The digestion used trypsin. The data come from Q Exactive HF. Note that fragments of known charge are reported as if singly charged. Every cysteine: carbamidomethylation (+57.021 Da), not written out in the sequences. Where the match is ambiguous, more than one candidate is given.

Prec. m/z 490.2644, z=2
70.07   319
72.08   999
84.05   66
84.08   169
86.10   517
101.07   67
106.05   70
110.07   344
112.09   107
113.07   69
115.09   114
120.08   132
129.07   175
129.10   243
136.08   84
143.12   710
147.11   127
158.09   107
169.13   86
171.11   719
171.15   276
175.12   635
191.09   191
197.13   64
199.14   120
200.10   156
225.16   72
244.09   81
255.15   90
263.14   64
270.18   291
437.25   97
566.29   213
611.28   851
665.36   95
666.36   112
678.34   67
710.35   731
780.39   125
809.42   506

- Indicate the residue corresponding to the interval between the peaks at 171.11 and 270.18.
  They sit 99.07 apart, and that matches valine (V) (residue mass 99.07).

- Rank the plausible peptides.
  AVVVGSYER
ID confidence: 99%

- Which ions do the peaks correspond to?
  72.08 imm(V), 84.05 imm(E-H2O), 112.09 imm(R-NH3), 136.08 imm(Y), 143.12 a2, 158.09 y1-NH3, 171.11 b2, 171.15 int VV-CO, 175.12 y1, 199.14 int VV, 270.18 b3, 611.28 y5, 710.35 y6, 809.42 y7